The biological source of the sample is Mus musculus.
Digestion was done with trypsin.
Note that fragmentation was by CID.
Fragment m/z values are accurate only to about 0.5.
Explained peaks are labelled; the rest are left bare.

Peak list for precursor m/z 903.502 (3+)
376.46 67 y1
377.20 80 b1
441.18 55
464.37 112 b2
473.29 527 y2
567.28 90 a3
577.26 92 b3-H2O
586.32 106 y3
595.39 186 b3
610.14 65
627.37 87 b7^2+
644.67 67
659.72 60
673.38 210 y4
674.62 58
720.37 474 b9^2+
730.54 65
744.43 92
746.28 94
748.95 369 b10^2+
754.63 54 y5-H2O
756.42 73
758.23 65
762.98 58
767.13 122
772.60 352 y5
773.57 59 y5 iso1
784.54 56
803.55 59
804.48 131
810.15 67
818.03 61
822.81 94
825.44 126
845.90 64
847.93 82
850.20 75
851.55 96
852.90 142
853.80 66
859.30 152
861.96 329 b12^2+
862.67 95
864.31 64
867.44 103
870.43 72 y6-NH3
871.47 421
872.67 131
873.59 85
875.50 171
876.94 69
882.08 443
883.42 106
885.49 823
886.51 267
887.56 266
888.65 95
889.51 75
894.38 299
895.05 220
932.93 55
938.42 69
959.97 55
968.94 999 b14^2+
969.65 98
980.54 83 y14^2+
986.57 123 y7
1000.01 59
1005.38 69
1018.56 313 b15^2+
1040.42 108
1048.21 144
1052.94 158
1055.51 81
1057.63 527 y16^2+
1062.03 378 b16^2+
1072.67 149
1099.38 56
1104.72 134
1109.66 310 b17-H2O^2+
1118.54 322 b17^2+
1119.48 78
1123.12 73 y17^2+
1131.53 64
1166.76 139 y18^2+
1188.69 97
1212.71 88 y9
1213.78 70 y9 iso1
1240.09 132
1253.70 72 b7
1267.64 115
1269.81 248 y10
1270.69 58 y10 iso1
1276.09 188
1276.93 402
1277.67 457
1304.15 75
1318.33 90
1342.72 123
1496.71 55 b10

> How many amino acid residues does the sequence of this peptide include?
It contains 19 residues.

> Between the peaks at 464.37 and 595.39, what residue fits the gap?
The residue matching the gap of 131.02 is methionine (M), residue mass 131.04.

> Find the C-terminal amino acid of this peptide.
Lysine, symbol K.

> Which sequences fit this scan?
{"[TMT6plex]-FSMPGFK[TMT6plex]GEGPEVDVSLPK[TMT6plex]": "very strong"}

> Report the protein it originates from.
AHNAK nucleoprotein (Ahnak, E9Q616), residues 3338 to 3356.